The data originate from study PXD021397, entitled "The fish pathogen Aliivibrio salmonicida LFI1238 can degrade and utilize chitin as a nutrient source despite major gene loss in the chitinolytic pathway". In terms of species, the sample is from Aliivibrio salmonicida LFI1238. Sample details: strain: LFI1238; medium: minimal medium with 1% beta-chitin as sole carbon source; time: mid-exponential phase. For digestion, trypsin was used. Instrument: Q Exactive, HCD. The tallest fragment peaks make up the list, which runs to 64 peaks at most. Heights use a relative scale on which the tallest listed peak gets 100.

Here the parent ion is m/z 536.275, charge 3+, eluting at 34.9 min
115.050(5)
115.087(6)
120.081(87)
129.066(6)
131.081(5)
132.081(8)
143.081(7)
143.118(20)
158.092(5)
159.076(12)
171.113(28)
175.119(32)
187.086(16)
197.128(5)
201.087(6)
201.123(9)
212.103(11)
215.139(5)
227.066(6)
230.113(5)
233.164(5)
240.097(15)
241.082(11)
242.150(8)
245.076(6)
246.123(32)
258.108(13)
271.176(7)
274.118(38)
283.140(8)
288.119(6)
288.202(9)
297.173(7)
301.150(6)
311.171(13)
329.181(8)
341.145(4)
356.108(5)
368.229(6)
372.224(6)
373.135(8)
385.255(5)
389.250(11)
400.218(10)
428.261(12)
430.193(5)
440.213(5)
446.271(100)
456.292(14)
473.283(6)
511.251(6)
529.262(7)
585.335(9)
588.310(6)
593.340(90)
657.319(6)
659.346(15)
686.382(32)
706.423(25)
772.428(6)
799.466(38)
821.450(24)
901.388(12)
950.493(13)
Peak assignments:
ion	m/z
y1 +R	175.119
y2 +I	288.202
y3 +T	389.250
y4 +G	446.271
y5 +F	593.340
y5^2+	297.173
y6 +L	706.423
y7 +D	821.450
y8 +E	950.493
b2 +VA	171.113
b3 +A	242.150
b4 +S	329.181
b5 +A	400.218
b6 +E	529.262
b7 +Q	657.319
b9 +ED	901.388
y1-NH3	158.092
y2-NH3	271.176
y3-NH3	372.224
y4-H2O	428.261
b4-H2O	311.171
b6-H2O	511.251
a2	143.118
int(AA-CO)	115.087
int(AS-CO)	131.081
int(AA)	143.081
int(AS)	159.076
int(TI-H2O)	197.128
int(AE)	201.087
int(AAS-H2O)	212.103
int(TI)	215.139
int(ED-H2O)	227.066
int(AAS)	230.113
int(EQ-H2O)	240.097
int(ED)	245.076
int(EQ)	258.108
int(SAE)	288.119
int(AASA)	301.150
int(QED)	373.135
Imm-F	120.081
Sequences that fit:
1. VAASAEQEDLFGTIR (0.99)
PTMs: none | Molecular formula: C69H111N19O25 | Calculated mass: 1605.7999 Da | Protein: Ribosome-associated inhibitor A (raiA, B6EGD2) | Protein positions: 63-77 | Organism: Aliivibrio salmonicida
Probably co-isolated: SWLTEAPLR, 2+, precursor 536.80. Ions: b2 274.118, y3 385.255, y4 456.292, y5 585.335, y6 686.382, y7 799.466